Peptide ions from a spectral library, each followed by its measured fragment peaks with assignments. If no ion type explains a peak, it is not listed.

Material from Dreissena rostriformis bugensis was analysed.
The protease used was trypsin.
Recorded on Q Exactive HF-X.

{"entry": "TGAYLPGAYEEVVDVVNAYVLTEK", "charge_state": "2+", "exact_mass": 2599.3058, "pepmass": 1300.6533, "mz": [129.102,136.076,147.113,155.082,159.077,226.119,230.114,235.106,276.155,292.129,349.152,365.182,375.167,377.204,389.181,393.177,405.213,478.267,488.250,490.293,506.261,518.223,589.354,647.266,731.373,752.416,823.464,937.496,1036.570,1039.520,1048.039,1104.567,1135.640,1250.659,1349.732,1448.803,1577.826,1706.874,2095.044], "h": [852,5297,1186,1033,1421,3183,9999,829,1018,2190,825,7148,2282,4277,2417,9652,1515,4492,3750,3581,4414,3481,2590,4240,1532,2043,2164,3852,4321,923,5190,926,3134,5014,4545,2102,1398,1484,1285], "ann": ["y1-H2O","imm Y","y1","int(PG)","b2","int(PGA)","b3","int(AY)","y2","int(GAY)","int(NAY)","a4","b4-H2O","y3","int(PGAY)","b4","int(GAYL)","a5","b5-H2O","y4","b5","int(PGAYE)","y5","int(PGAYEE)","b8","y6","y7","y8","y9","y19-NH3^2+","y19^2+","y20^2+","y10","y11","y12","y13","y14","y15","y19"]}
Assignment confidence: 0.99

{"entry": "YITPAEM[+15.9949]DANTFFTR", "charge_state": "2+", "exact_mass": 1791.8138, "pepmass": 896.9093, "mz": [120.081,136.076,141.102,169.097,171.114,175.120,199.108,215.139,249.160,252.134,270.145,276.167,277.155,298.140,378.202,399.190,423.236,445.178,570.303,671.348,676.318,699.807,708.316,758.838,785.397,856.429,971.460,1118.490,1183.542,1247.541,1318.567,1351.631,1415.625,1452.670], "h": [1999,4907,1933,2795,1182,2788,1800,1595,9999,1016,1573,1451,7499,1920,1741,1218,1985,1018,1720,1595,2824,821,8183,1380,2473,3625,2866,1932,2702,1715,1968,5239,2646,1156], "ann": ["imm F","imm Y","int(PA-CO)","int(PA)","int(TP-CO)","y1","int(TP)","int(IT)","a2","int(TPA-H2O)","int(TPA)","y2","b2","int(PAE)","b3","int(TPAE)","y3","int(PAEM[+15.9949])","y4","y5","y12-CH4SO^2+","y12-NH3^2+","y12^2+","y13^2+","y6","y7","y8","y9","y10-CH4SO","y10","y11","y12-CH4SO","y12","y13-CH4SO"]}
Assignment confidence: 0.99

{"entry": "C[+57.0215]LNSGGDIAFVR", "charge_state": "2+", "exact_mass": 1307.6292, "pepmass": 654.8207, "mz": [120.081,133.043,175.119,246.127,274.122,388.164,492.291,605.377,834.445,921.478,1018.500,1035.522], "h": [1166,2228,2981,9999,2199,1053,956,2961,2744,2937,2119,5175], "ann": ["imm F","a1","y1","a2","b2","b3","y4","y5","y8","y9","y10-NH3","y10"]}
Assignment confidence: 0.99

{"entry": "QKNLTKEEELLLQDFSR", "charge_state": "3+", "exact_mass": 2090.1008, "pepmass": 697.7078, "mz": [101.071,102.055,120.081,175.119,239.151,240.134,409.219,524.246,542.275,598.321,598.816,635.278,652.304,765.389,878.474,991.556,1120.606,1196.611], "h": [1539,1464,2418,2711,1834,2266,3733,3665,1296,1449,1772,1214,7743,9999,4884,1721,1010,1277], "ann": ["a1","imm E","imm F","y1","b2-H2O","b2-NH3","y3","y4","b9-NH3^2+","b10-H2O^2+","b10-NH3^2+","y5-NH3","y5","y6","y7","y8","y9","b10-NH3"]}
Assignment confidence: 0.99